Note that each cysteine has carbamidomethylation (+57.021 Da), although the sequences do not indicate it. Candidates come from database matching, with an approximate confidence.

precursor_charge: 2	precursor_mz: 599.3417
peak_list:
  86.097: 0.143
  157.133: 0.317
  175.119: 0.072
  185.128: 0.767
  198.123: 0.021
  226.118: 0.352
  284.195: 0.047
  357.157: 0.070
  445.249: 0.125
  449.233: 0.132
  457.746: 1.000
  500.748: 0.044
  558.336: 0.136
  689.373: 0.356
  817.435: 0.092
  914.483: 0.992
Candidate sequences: {"ALVPQMLAAQR": "secure"}
PTMs: none | Precursor error: -0.9 ppm | Species: Pseudomonas putida
Fragment matches:
ion	m/z
y1	175.119
y4	445.249
y5	558.336
y6	689.373
y7	817.435
y8	914.483
y8++	457.746
b2	185.128
b3	284.195
y8-NH3++	449.233
a2	157.133
int(PQ-CO)	198.123
int(PQ)	226.118
int(PQM)	357.157
immonium L/I	86.097

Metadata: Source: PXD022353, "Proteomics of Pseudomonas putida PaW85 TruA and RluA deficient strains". Sample from Pseudomonas putida KT2440. Sample details: strain: PaW85 (KT2440 isogenic); material: whole cells; genotype: truA deletion; medium: M9 glucose + casamino acids; time: mid-log phase. Protease: trypsin. The data come from LTQ Orbitrap XL.